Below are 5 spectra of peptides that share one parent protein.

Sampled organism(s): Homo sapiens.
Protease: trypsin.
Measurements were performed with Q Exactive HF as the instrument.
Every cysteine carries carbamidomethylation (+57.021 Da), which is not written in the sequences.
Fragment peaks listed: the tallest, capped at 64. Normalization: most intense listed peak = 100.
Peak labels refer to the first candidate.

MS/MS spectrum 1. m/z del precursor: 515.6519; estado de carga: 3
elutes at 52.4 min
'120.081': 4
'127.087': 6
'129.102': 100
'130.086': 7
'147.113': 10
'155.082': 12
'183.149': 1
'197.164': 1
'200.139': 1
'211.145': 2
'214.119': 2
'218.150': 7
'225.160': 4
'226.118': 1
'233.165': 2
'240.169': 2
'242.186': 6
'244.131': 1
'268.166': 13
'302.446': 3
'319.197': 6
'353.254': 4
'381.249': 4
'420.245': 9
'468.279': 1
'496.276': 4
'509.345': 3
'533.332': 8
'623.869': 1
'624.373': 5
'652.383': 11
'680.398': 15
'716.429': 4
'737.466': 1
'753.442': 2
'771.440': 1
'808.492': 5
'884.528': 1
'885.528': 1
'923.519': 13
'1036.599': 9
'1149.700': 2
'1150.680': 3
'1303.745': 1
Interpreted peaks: y1+ at 147.113, y2+ at 218.150, y3+ at 319.197, y4+ at 420.245, y5+ at 533.332, y6+ at 680.398, y7+ at 808.492, y8+ at 923.519, y9+ at 1036.599, y10+ at 1149.700, y11++ at 623.869, y12+ at 1303.745, y12++ at 652.383, y13++ at 716.429, b2+ at 242.186, b5+ at 509.345, b7+ at 737.466, y1-H2O+ at 129.102, y1-NH3+ at 130.086, y2-H2O+ at 200.139, b2-NH3+ at 225.160, int GP-CO at 127.087, int GP at 155.082, int PL-CO at 183.149, int PL at 211.145, int N(deam)K at 244.131, int GPL at 268.166, int GPLL at 381.249, imm F at 120.081
Peptide matches:
#1 LKGPLLN(deam)KFLTTAK (prob. 99%)

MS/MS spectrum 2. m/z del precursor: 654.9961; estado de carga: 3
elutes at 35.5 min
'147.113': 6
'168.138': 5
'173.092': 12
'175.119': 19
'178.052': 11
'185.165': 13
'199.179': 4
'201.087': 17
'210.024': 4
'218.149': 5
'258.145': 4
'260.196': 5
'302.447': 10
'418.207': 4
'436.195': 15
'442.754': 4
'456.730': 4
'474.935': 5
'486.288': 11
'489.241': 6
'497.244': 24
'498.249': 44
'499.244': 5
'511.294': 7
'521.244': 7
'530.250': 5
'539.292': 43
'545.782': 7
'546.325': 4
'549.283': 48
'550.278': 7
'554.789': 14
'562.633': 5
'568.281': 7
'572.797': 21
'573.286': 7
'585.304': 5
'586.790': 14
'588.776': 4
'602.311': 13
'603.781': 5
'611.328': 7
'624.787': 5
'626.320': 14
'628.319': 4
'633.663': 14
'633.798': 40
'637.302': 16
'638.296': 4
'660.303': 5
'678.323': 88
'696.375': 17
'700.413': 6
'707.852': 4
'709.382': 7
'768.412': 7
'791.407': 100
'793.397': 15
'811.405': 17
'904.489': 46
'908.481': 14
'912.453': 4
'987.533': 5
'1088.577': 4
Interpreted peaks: y1+ at 175.119, y3+ at 436.195, y4+ at 549.283, y5+ at 678.323, y6+ at 791.407, y7+ at 904.489, b4+ at 497.244, b5+ at 568.281, b6+ at 696.375, b7+ at 811.405, b8+ at 912.453, b8++ at 456.730, b9++ at 530.250, b10++ at 586.790, b12++ at 707.852, y8-CH4SO+ at 987.533, y9-CH4SO+ at 1088.577, b5-H2O+ at 550.278, b7-H2O+ at 793.397, b9-H2O++ at 521.244, precursor-CH4SO+++ at 633.663
Peptide matches:
#1 RPQDAKN(deam)TM(ox)ILEICTR (prob. 99%)

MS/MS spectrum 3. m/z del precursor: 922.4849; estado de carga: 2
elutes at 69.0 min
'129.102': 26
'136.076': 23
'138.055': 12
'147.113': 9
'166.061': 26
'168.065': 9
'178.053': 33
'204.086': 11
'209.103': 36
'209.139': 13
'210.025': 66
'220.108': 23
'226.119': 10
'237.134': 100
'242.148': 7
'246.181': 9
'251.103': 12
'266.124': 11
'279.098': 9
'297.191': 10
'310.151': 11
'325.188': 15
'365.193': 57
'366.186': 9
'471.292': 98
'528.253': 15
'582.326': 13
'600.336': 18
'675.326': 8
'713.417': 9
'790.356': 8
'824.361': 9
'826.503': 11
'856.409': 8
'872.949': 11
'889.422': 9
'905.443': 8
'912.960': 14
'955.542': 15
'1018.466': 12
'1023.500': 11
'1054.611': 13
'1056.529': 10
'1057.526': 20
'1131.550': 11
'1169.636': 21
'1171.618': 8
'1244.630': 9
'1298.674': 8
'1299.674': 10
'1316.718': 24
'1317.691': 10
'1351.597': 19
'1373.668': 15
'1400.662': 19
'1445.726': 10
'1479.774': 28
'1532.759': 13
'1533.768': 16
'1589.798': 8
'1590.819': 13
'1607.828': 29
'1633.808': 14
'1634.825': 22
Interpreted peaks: y1+ at 147.113, y2+ at 246.181, y5+ at 471.292, y6+ at 600.336, y7+ at 713.417, y8+ at 826.503, y9+ at 955.542, y10+ at 1054.611, y11+ at 1169.636, y12+ at 1316.718, y13+ at 1479.774, y14+ at 1607.828, y15++ at 872.949, b2+ at 237.134, b3+ at 365.193, b4+ at 528.253, b5+ at 675.326, b6+ at 790.356, b7+ at 889.422, b8+ at 1018.466, b9+ at 1131.550, b10+ at 1244.630, b11+ at 1373.668, y1-H2O+ at 129.102, y12-NH3+ at 1299.674, y14-NH3+ at 1590.819, a2+ at 209.139, int PGA at 226.119, int HQ at 266.124, int PGAV at 325.188, imm Y at 136.076
Peptide matches:
#1 VHQYFN(deam)VELIQ(deam)PGAVK (prob. 99%)

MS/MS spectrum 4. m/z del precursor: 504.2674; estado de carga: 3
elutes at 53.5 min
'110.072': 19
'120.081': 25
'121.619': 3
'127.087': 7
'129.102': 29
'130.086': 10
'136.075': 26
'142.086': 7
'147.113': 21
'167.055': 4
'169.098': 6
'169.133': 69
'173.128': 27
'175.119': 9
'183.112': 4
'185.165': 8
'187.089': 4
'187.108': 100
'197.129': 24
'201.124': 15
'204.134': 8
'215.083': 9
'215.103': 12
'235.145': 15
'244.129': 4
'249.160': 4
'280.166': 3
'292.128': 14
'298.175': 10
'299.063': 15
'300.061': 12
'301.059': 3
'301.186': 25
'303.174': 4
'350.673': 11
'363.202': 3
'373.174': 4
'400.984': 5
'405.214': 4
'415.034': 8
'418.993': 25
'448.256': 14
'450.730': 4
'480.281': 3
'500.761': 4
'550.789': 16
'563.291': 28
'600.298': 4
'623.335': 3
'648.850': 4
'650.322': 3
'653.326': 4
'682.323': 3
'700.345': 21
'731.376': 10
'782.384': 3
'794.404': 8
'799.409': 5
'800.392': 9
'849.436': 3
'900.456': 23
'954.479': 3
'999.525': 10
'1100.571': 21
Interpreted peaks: y1+ at 147.113, y2+ at 204.134, y3+ at 301.186, y4+ at 448.256, y6+ at 700.345, y6++ at 350.673, y7+ at 799.409, y8+ at 900.456, y8++ at 450.730, y9+ at 999.525, y10+ at 1100.571, y10++ at 550.789, y12++ at 648.850, b2+ at 215.103, y1-H2O+ at 129.102, y1-NH3+ at 130.086, y7-NH3+ at 782.384, a2+ at 187.108, int VP-CO at 169.133, int VT-CO at 173.128, int VT-H2O at 183.112, int VP at 197.129, int VT at 201.124, int PVT-H2O at 280.166, int PVT at 298.175, imm H at 110.072, imm F at 120.081
Peptide matches:
#1 DVPVTVTVHDFPGK (prob. 99%)

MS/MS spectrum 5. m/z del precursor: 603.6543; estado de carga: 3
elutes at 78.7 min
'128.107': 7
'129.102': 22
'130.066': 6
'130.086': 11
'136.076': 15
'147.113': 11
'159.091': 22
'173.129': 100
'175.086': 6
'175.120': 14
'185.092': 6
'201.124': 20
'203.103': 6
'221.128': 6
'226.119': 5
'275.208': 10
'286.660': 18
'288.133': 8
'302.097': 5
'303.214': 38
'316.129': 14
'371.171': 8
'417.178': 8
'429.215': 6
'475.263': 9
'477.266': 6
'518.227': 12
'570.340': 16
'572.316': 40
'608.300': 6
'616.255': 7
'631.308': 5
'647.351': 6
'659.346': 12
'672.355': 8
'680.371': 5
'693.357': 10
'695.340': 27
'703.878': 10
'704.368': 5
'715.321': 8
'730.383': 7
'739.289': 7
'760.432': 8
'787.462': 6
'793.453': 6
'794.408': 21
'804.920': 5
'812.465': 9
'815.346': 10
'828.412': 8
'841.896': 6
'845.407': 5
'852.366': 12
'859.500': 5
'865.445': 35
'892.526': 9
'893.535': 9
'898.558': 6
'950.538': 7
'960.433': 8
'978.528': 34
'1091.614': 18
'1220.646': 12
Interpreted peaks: y1+ at 147.113, y2+ at 275.208, y4+ at 477.266, y6+ at 695.340, y7+ at 794.408, y8+ at 865.445, y9+ at 978.528, y10+ at 1091.614, y11+ at 1220.646, y12++ at 703.878, y14++ at 804.920, b2+ at 201.124, y1-H2O+ at 129.102, y1-NH3+ at 130.086, a2+ at 173.129, int TT-H2O at 185.092, int TT at 203.103, int TW at 288.133, int WE at 316.129, int TWE at 417.178, int WEI at 429.215, int TTWE at 518.227, imm W at 159.091
Peptide matches:
#1 SITTWEILAVSMSDKK (prob. 99%)

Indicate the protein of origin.
Complement C3 (C3, P01024).